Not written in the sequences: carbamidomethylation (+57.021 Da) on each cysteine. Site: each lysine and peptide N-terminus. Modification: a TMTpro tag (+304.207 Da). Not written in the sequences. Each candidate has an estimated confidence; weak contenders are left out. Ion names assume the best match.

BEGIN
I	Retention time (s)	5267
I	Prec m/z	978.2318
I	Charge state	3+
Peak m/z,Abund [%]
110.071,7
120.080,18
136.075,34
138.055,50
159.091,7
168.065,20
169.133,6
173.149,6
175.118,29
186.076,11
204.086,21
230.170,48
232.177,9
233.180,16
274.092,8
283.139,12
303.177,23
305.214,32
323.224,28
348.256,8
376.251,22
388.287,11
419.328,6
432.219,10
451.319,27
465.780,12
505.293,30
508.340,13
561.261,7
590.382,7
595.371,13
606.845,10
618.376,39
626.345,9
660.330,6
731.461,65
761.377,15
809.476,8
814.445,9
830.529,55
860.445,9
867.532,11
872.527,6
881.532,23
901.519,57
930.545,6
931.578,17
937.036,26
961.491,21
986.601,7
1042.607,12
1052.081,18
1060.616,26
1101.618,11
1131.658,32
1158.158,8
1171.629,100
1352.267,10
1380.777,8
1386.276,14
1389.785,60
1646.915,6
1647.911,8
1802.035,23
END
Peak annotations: nothing assigned
ID: not identified
Neutral mass: 2931.674 Da

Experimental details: The origin of the sample is Homo sapiens. Peptides were generated by digestion with trypsin. MS2 spectra: HCD, acquired on Orbitrap Exploris 480.